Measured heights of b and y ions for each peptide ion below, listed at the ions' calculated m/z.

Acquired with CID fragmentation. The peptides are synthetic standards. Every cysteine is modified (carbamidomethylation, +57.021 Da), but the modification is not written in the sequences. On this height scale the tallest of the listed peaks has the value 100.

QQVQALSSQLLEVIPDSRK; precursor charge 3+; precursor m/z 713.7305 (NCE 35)
253.140 (1) "y4²⁺", 257.124 (2) "b2", 301.666 (4) "y5²⁺", 303.214 (2) "y2", 356.193 (4) "b3", 358.208 (4) "y6²⁺"
390.246 (17) "y3", 407.743 (3) "y7²⁺", 472.264 (5) "y8²⁺", 484.251 (1) "b4", 505.273 (2) "y4", 528.806 (4) "y9²⁺"
555.289 (1) "b5", 585.348 (5) "y10²⁺", 602.326 (52) "y5", 649.377 (4) "y11²⁺", 668.373 (3) "b6", 692.893 (11) "y12²⁺"
715.410 (6) "y6", 736.409 (100) "y13²⁺", 755.405 (1) "b7", 792.951 (84) "y14²⁺", 814.478 (10) "y7", 828.470 (93) "y15²⁺"
842.437 (2) "b8", 892.499 (59) "y16²⁺", 942.033 (44) "y17²⁺", 943.521 (29) "y8", 970.495 (1) "b9", 997.039 (5) "b18²⁺"
1056.605 (5) "y9", 1083.579 (1) "b10", 1169.689 (1) "y10", 1196.663 (1) "b11", 1297.747 (1) "y11", 1325.706 (1) "b12"
1424.774 (1) "b13", 1471.812 (1) "y13", 1537.858 (1) "b14"

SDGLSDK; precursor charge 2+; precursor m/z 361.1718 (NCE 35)
147.113 (5) "y1", 203.066 (45) "b2", 260.088 (8) "b3", 260.142 (8) "y5²⁺", 262.140 (6) "y2", 317.656 (1) "y6²⁺"
349.172 (53) "y3", 373.172 (8) "b4", 460.204 (3) "b5", 462.256 (7) "y4", 519.277 (100) "y5", 575.231 (4) "b6"
634.304 (5) "y6"

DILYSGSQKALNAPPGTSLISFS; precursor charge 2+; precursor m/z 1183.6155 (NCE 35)
340.150 (1) "y3", 342.202 (1) "b3", 453.234 (1) "y4", 505.266 (1) "b4", 566.318 (1) "y5", 592.298 (1) "b5"
649.319 (1) "b6", 653.350 (1) "y6", 681.357 (1) "b13²⁺", 729.883 (1) "b14²⁺", 736.351 (1) "b7", 754.398 (1) "y7"
778.409 (1) "b15²⁺", 806.920 (1) "b16²⁺", 811.420 (1) "y8", 857.444 (6) "b17²⁺", 859.460 (1) "y17²⁺", 864.410 (3) "b8"
887.970 (1) "y18²⁺", 900.960 (2) "b18²⁺", 908.472 (3) "y9", 931.486 (1) "y19²⁺", 957.502 (2) "b19²⁺", 992.505 (2) "b9"
1005.525 (100) "y10", 1013.018 (3) "y20²⁺", 1014.044 (9) "b20²⁺", 1057.560 (3) "b21²⁺", 1063.542 (5) "b10", 1069.560 (2) "y21²⁺"
1076.562 (18) "y11", 1126.102 (1) "y22²⁺", 1131.094 (6) "b22²⁺", 1176.626 (1) "b11", 1190.605 (1) "y12", 1290.669 (17) "b12"
1303.689 (3) "y13", 1361.706 (66) "b13", 1374.726 (2) "y14", 1458.759 (2) "b14", 1502.821 (2) "y15", 1555.812 (1) "b15"
1612.833 (1) "b16", 1630.880 (1) "y16", 1713.881 (2) "b17", 1717.912 (1) "y17", 1774.933 (1) "y18", 1800.913 (1) "b18"
1861.965 (1) "y19", 1913.997 (1) "b19"

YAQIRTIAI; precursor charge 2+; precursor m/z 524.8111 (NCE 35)
203.139 (42) "y2", 235.108 (11) "b2", 287.190 (1) "y5²⁺", 316.223 (2) "y3", 363.166 (16) "b3", 367.203 (3) "b6²⁺"
407.761 (18) "y7²⁺", 417.271 (6) "y4", 423.745 (24) "b7²⁺", 443.279 (1) "y8²⁺", 459.264 (99) "b8²⁺", 476.250 (12) "b4"
573.372 (26) "y5", 632.352 (14) "b5", 686.456 (30) "y6", 733.399 (8) "b6", 814.515 (27) "y7", 846.483 (100) "b7"
885.552 (3) "y8", 917.520 (35) "b8"

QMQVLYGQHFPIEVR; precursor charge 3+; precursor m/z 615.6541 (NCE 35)
175.119 (1) "y1", 260.106 (3) "b2", 274.187 (27) "y2", 307.187 (1) "y5²⁺", 380.721 (1) "y6²⁺", 388.165 (1) "b3"
403.230 (1) "y3", 449.251 (12) "y7²⁺", 487.233 (2) "b4", 516.314 (2) "y4", 541.791 (69) "y9²⁺", 543.263 (8) "b9²⁺"
600.317 (1) "b5", 613.367 (11) "y5", 623.322 (50) "y10²⁺", 679.864 (100) "y11²⁺", 721.866 (1) "b12²⁺", 729.399 (41) "y12²⁺"
760.435 (10) "y6", 763.381 (2) "b6", 786.387 (5) "b13²⁺", 793.428 (34) "y13²⁺", 820.402 (1) "b7", 858.948 (2) "y14²⁺"
897.494 (4) "y7", 948.461 (1) "b8", 1025.553 (1) "y8", 1085.520 (1) "b9", 1232.588 (1) "b10", 1358.722 (1) "y11"

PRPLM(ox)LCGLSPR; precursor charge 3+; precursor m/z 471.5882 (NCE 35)
136.589 (1) "y2²⁺", 175.119 (19) "y1", 176.111 (1) "b3²⁺", 180.106 (1) "y3²⁺", 254.161 (26) "b2", 265.158 (1) "y5²⁺"
272.172 (15) "y2", 306.170 (30) "b5²⁺", 345.174 (17) "y6²⁺", 351.214 (2) "b3", 359.204 (45) "y3", 362.712 (34) "b6²⁺"
401.716 (13) "y7²⁺", 442.728 (85) "b7²⁺", 464.298 (15) "b4", 475.233 (2) "y8²⁺", 527.780 (35) "b9²⁺", 529.309 (100) "y5"
531.775 (7) "y9²⁺", 571.296 (11) "b10²⁺", 580.302 (28) "y10²⁺", 611.333 (21) "b5", 619.823 (7) "b11²⁺", 658.352 (33) "y11²⁺"
689.340 (25) "y6", 724.417 (16) "b6", 802.424 (14) "y7", 884.448 (1) "b7", 941.470 (1) "b8", 949.459 (1) "y8"

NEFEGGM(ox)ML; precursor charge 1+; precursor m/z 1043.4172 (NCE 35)
391.161 (9) "b3", 410.178 (11) "y3", 467.199 (2) "y4", 520.204 (6) "b4", 524.221 (29) "y5", 577.225 (7) "b5"
634.247 (9) "b6", 653.263 (26) "y6", 781.282 (53) "b7", 800.332 (86) "y7", 912.323 (100) "b8", 929.374 (11) "y8"

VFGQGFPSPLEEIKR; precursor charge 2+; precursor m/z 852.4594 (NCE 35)
247.144 (1) "b2", 303.214 (1) "y2", 304.166 (2) "b3", 416.298 (2) "y3", 432.224 (1) "b4", 442.764 (1) "y7²⁺"
486.280 (1) "y8²⁺", 489.246 (1) "b5", 534.806 (3) "y9²⁺", 545.341 (3) "y4", 608.340 (5) "y10²⁺", 636.314 (6) "b6"
674.383 (3) "y5", 700.880 (1) "y12²⁺", 729.391 (13) "y13²⁺", 733.367 (1) "b7", 765.404 (1) "b14²⁺", 787.467 (1) "y6"
802.925 (6) "y14²⁺", 820.399 (4) "b8", 884.520 (11) "y7", 917.452 (1) "b9", 971.552 (6) "y8", 1030.536 (1) "b10"
1068.605 (100) "y9", 1159.578 (1) "b11", 1215.673 (7) "y10", 1272.695 (14) "y11", 1288.621 (1) "b12", 1400.753 (1) "y12"
1401.705 (1) "b13", 1457.775 (2) "y13", 1529.800 (2) "b14", 1604.843 (1) "y14"